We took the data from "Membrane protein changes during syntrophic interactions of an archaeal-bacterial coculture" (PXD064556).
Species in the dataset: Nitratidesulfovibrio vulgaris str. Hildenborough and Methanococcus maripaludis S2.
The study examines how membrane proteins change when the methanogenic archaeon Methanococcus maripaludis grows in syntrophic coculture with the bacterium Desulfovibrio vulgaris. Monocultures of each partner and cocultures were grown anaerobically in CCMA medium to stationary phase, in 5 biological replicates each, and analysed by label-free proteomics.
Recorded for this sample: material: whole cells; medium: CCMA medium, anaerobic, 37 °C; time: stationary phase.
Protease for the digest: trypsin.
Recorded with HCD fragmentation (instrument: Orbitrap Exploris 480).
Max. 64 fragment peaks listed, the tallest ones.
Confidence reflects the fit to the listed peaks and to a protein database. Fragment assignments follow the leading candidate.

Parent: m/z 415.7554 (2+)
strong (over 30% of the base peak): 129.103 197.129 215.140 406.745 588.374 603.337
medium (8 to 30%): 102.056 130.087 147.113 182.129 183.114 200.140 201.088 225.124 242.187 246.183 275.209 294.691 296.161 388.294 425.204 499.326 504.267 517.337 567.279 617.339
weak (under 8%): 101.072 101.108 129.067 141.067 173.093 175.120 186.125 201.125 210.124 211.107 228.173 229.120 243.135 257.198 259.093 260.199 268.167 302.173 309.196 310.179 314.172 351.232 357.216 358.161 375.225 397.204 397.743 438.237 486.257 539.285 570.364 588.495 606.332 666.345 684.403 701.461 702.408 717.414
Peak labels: y1 +K = 147.113; y2 +K = 275.209; y3 +L = 388.294; y4 +E = 517.337; y5 +A = 588.374; y5^2+ = 294.691; y6 +L = 701.461; y6^2+ = 351.232; b2 +EL = 243.135; b3 +A = 314.172; y1-18 = 129.103; y1-17 = 130.087; y2-18 = 257.198; y4-18 = 499.326; y5-18 = 570.364; b2-18 = 225.124; b3-18 = 296.161; b4-18 = 425.204; a1 = 102.056; a2 = 215.140; prec-18^2+ = 406.745; internal-AE-28 = 173.093; internal-AE = 201.088; internal-LK = 242.187; immonium K = 101.108
Best match: ELAELKK 0.99
Calculated mass: 829.4909 Da
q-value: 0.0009
Protein match: UDP-3-O-acylglucosamine N-acyltransferase (lpxD, Q729I2)
Location: 332-338
Species: Nitratidesulfovibrio vulgaris
Order not shown by the fragments: none